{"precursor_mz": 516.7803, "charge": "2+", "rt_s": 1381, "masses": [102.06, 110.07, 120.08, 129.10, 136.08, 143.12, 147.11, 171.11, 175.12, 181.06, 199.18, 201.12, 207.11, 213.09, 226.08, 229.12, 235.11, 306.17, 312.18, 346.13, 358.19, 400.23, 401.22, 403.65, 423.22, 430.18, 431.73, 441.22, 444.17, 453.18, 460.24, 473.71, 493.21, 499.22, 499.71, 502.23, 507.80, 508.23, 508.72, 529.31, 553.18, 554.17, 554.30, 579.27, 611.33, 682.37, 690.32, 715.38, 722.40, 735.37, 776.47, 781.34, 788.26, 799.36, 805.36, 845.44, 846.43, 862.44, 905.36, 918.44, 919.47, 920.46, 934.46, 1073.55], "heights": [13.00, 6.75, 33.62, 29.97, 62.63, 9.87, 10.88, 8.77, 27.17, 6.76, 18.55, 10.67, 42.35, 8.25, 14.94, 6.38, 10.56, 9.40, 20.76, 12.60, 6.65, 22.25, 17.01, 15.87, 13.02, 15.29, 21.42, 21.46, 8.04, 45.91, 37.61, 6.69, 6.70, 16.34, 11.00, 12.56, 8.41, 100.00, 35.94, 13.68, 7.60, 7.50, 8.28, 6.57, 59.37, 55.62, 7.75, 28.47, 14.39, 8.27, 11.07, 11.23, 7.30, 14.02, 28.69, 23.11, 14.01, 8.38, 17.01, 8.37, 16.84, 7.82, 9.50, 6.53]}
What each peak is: y1 +R 175.12; y3 +PE 401.22; y4 +K 529.31; y6 +GE 715.38; y6^2+ 358.19; y7 +F 862.44; y7^2+ 431.73; y8 +G 919.47; y8^2+ 460.24; b2 +LG 171.11; a2 143.12; E immonium 102.06; F immonium 120.08
Peptide matches:
#1 LGFGEKPER (confidence 99%)
PTMs: none; Chemical formula: C46H73N13O14; Theoretical neutral mass: 1031.5400 Da; Matched intensity: 20%; Cleavages seen: 6 of 8; Measured neutral mass: 1031.546 Da; Peptide ends: one end was not made by the enzyme

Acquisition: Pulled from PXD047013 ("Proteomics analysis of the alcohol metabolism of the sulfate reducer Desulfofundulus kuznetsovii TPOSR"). Derived from Desulfofundulus sp. TPOSR. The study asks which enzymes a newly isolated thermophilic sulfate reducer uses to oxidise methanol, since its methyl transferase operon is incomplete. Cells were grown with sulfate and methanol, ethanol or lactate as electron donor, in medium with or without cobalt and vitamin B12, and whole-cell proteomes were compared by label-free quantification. Sample conditions: strain: TPOSR (DSM 110707); genome: GCF_011393055.1; material: cells; treatment: lactate (20 mM) as electron donor; time: mid-exponential phase. Cleaved with trypsin. Fragmentation: HCD; instrument: Orbitrap Exploris 480.